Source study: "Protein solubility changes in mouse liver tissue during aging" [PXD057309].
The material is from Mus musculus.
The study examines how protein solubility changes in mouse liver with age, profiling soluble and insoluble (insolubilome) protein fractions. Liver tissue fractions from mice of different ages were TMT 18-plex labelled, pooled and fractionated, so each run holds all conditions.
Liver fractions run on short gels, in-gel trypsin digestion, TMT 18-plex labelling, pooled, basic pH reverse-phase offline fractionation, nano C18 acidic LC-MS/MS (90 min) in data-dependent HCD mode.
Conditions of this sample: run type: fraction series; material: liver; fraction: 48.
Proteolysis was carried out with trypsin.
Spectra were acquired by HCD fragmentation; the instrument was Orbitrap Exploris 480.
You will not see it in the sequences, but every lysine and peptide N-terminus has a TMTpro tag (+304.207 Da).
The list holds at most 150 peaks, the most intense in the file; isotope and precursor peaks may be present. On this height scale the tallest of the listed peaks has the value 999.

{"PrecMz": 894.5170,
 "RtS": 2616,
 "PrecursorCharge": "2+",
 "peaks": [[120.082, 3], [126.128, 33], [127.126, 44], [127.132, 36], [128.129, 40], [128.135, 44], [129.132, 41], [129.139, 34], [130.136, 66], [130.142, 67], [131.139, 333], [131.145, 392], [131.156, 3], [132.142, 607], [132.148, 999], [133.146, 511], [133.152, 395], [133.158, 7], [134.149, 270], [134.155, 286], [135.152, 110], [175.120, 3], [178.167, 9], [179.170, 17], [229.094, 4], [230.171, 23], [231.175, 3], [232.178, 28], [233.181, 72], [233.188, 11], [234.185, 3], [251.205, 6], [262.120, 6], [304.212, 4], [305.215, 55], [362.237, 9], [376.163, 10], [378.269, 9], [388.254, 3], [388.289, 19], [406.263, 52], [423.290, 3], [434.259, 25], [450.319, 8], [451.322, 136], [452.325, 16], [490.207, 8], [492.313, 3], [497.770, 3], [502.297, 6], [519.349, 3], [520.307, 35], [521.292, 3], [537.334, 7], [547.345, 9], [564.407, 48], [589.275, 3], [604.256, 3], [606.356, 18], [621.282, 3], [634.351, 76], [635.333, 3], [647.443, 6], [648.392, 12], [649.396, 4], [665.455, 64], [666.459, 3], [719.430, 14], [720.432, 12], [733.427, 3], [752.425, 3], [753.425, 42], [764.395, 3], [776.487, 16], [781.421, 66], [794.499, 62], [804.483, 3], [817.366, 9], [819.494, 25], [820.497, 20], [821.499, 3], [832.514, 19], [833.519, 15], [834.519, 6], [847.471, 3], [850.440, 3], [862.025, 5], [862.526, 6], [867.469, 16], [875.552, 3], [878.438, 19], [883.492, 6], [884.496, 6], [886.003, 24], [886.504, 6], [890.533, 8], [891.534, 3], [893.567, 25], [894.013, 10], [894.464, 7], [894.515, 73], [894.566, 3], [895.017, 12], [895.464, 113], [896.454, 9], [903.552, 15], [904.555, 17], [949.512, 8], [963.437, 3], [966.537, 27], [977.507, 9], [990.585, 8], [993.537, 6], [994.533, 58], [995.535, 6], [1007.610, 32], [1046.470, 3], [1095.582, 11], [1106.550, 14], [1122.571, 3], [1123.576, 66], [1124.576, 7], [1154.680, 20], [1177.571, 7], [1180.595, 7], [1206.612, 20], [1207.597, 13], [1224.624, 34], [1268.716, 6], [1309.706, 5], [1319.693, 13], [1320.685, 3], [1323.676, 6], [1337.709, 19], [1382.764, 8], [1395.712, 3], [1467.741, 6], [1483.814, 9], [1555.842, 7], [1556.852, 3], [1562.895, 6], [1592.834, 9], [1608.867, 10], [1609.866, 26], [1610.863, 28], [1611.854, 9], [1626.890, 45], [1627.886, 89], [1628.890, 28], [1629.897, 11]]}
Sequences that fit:
1) TNNFNVETLK | almost certain
Precursor error: +6.7 ppm
Explained intensity: 84%
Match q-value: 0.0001
Neutral mass: 1787.019 Da
Marked peaks: 451.32 = y1+, 564.41 = y2+, 665.46 = y3+, 794.50 = y4+, 1007.61 = y6+, 1154.68 = y7+, 1268.72 = y8+, 1382.76 = y9+, 406.26 = b1+, 520.31 = b2+, 634.35 = b3+, 781.42 = b4+, 994.53 = b6+, 1123.58 = b7+, 1224.62 = b8+, 1337.71 = b9+, 647.44 = y3-H2O+, 776.49 = y4-H2O+, 875.55 = y5-H2O+, 990.59 = y6-NH3+, 502.30 = b2-H2O+, 764.40 = b4-NH3+, 878.44 = b5-NH3+, 977.51 = b6-NH3+, 1106.55 = b7-NH3+, 1206.61 = b8-H2O+, 1207.60 = b8-NH3+, 1319.69 = b9-H2O+, 378.27 = a1+, 492.31 = a2+, 606.36 = a3+, 753.43 = a4+, 966.54 = a6+, 1095.58 = a7+, 1309.71 = a9+, 886.00 = precursor-NH3++, 894.52 = precursor++, 229.09 = NN internal, 262.12 = NF internal, 376.16 = NNF internal, 490.21 = NNFN internal, 120.08 = F immonium, 305.22 = whole tag, 126.13 = reporter, 127.13 = reporter, 127.13 = reporter, 128.13 = reporter, 128.14 = reporter, 129.13 = reporter, 129.14 = reporter, 130.14 = reporter, 130.14 = reporter, 131.14 = reporter, 131.15 = reporter, 132.14 = reporter, 132.15 = reporter, 133.15 = reporter, 133.15 = reporter, 133.16 = reporter, 134.15 = reporter, 134.16 = reporter, 135.15 = reporter, 452.33 = y1+ iso1, 666.46 = y3+ iso1, 886.50 = precursor-NH3++ iso1, 895.02 = precursor++ iso1, 995.54 = b6+ iso1, 1124.58 = b7+ iso1